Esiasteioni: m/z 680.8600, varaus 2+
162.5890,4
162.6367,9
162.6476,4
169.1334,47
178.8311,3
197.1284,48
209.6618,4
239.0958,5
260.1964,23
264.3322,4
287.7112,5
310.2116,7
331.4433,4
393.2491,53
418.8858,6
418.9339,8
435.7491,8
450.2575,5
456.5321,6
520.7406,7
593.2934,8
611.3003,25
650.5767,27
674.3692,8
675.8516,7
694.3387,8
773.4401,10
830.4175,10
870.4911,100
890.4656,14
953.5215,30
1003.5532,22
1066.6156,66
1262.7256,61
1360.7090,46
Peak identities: 169.1334 a2; 197.1284 b2; 260.1964 y2; 310.2116 b3; 393.2491 b4-H3PO4; 435.7491 y8++; 611.3003 internal-PVDDAI; 674.3692 y6; 773.4401 y7; 870.4911 y8; 890.4656 b9-H3PO4; 953.5215 y9-H3PO4; 1066.6156 y10-H3PO4; 1360.7090 parent
Candidate peptides:
* PVLT[Phospho]PVDDAIIK 0.99
PTMs: phosphorylation on T4
Precursor mass error: +0.3 ppm
Matched intensity: 69%
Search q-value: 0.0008
Termini: one end was not made by the enzyme

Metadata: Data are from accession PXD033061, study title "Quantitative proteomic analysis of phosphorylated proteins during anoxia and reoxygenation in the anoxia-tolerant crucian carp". The sample material stems from Carassius carassius. Experimental condition: material: brain; extract: phosphopeptides (TiO2 enrichment). Proteins were proteolysed with trypsin. Acquired on Q Exactive.